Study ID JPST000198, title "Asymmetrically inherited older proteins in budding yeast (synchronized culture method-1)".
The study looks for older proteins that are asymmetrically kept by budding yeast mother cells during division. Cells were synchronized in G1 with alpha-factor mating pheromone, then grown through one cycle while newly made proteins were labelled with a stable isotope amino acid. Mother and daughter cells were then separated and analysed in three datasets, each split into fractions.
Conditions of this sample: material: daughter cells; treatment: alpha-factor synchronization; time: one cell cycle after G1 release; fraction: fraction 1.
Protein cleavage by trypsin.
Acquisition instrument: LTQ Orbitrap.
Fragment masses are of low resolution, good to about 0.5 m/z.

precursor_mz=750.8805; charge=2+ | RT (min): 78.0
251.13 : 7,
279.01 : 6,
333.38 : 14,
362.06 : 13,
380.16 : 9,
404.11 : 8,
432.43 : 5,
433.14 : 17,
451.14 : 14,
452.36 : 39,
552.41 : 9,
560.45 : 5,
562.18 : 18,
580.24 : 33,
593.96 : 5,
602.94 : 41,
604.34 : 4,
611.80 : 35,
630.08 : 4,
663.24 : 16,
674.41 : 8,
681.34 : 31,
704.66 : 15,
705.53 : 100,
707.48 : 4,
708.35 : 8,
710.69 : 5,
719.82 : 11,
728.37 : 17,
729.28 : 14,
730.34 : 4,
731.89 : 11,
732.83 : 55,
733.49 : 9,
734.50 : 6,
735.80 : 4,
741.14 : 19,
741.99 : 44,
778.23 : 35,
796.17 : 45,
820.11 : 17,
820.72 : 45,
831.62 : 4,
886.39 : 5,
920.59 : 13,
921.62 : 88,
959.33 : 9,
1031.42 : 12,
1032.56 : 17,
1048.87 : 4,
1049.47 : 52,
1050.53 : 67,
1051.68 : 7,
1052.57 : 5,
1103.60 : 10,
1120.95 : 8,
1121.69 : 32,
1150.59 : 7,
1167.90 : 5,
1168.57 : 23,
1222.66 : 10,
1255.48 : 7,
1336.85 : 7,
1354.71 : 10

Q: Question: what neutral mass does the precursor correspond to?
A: In daltons, 1499.746, from (m/z − 1.00728) × 2.

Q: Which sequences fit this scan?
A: DYTAETDPGVLSVK[+6.0201]
Certainty: firm, 99%
Also possible: none found

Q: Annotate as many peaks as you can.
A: 705.53 (y7) | 921.62 (y9) | 1050.53 (y10) | 1049.47 (b10) | 820.72 (y8) | 741.99 (prec-H2O²⁺) | 452.36 (y4) | 611.80 (y12²⁺) | 580.24 (b5) | 1121.69 (y11) | 681.34 (b6) | 562.18 (b5-H2O) | 433.14 (b4-H2O) | 663.24 (b6-H2O) | 451.14 (b4) | 362.06 (b3-H2O) | 1031.42 (b10-H2O) | 1222.66 (y12) | 1103.60 (y11-H2O) | 380.16 (b3) | 552.41 (y11-H2O²⁺ or a5) | 251.13 (a2) | 1051.68 (y10+i) | 279.01 (b2)

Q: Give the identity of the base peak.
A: The peak at m/z 705.53 comes from y7, that is, the last 7 residues (PGVLSVK), charge 1+.